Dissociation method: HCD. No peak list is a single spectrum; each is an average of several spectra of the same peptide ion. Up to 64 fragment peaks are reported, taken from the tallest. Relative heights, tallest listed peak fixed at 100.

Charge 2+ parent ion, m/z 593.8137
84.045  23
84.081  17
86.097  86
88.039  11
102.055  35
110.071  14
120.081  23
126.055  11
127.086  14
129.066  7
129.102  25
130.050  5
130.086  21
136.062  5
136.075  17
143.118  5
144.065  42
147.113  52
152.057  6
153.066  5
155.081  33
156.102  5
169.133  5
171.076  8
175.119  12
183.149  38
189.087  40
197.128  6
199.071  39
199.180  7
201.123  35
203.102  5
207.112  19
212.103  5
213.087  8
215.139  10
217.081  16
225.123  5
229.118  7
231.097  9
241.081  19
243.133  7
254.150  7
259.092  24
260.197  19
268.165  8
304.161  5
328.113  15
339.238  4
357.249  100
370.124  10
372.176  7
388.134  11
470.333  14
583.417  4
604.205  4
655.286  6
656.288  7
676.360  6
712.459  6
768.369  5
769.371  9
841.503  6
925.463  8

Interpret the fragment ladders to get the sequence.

The precursor at m/z 593.8137, charge 2+, has a neutral mass of 1185.613 Da.

y ladder from the C-terminus, baseline water + proton = 19.018:
y1 147.113: +128.095 = K
y2 260.197: +113.084 = L/I
y3 357.249: +97.052 = P
y4 470.333: +113.084 = L/I
y5 583.417: +113.084 = L/I
y6 712.459: +129.042 = E
y7 841.503: +129.044 = E
From the end of the y ladder to the whole peptide (MH+): 345.12 = an unread stretch

Beginning at a proton (1.007), read the b ions from the N-terminus:
b2 217.081: +216.074 = a gap that may be C + L/I, or D + T, or E + S (this step gives no order)
b? 604.205: +387.124 = an unread stretch

Between the cleavages of b 217.081 and y 841.503, by the precursor mass: 129.04 = E

What the steps support is (216.074 Da)EEELLPLK; they leave the rest open. Read L as L or I.

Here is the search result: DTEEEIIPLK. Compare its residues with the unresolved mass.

DT weighs 216.075, for the gap of 216.074.
Its calculated mass is 1185.613 Da, and the precursor gives 1185.613.

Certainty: 99%
Fragment annotation:
357.249,y3
86.097,immonium L/I
147.113,y1
189.087,a2
199.071,b2-18
102.055,immonium E
129.102,y1-18
259.092,internal-EE
84.045,immonium E-18
130.086,y1-17
260.197,y2
241.081,internal-EE-18
84.081,immonium K-17
217.081,b2
328.113,b3-18
470.333,y4
388.134,internal-EEE
88.039,a1
215.139,internal-EI-28
370.124,internal-EEE-18
231.097,internal-TE
213.087,internal-TE-18
372.176,internal-EEI
243.133,internal-EI
712.459,y6
841.503,y7
203.102,internal-TE-28
225.123,internal-EI-18
583.417,y5
339.238,y3-18
604.205,b5